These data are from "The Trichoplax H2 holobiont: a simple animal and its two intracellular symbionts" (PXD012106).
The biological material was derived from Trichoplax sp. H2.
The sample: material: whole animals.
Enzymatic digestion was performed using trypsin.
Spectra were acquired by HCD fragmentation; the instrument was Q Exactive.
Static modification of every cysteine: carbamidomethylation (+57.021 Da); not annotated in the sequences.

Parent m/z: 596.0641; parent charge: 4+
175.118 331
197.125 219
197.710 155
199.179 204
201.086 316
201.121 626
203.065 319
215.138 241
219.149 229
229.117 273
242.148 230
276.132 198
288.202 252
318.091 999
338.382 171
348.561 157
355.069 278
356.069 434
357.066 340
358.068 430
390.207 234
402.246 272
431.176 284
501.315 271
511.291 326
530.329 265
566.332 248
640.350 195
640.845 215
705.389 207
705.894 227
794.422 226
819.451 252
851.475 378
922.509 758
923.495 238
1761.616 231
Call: SDDLIAEEVIQFVAGEVGPHKK
Confidence in the match: high, 90%
Chemical formula: C106H169N27O35; Monoisotopic mass: 2380.2274 Da; Precursor error: -0.1 ppm; Bond coverage: 9 of 21
Assigned peaks:
175.118 331 unknown
197.125 219 unknown
197.710 155 unknown
199.179 204 unknown
201.086 316 unknown
201.121 626 unknown
203.065 319 b2
215.138 241 unknown
219.149 229 unknown
229.117 273 unknown
242.148 230 unknown
276.132 198 unknown
288.202 252 unknown
318.091 999 b3
338.382 171 unknown
348.561 157 unknown
355.069 278 unknown
356.069 434 unknown
357.066 340 unknown
358.068 430 unknown
390.207 234 unknown
402.246 272 unknown
431.176 284 b4
501.315 271 unknown
511.291 326 y10++
530.329 265 unknown
566.332 248 y5
640.350 195 y12-NH3++
640.845 215 unknown
705.389 207 y13++
705.894 227 y13++ isotope
794.422 226 unknown
819.451 252 y15++
851.475 378 y8
922.509 758 y9
923.495 238 unknown
1761.616 231 unknown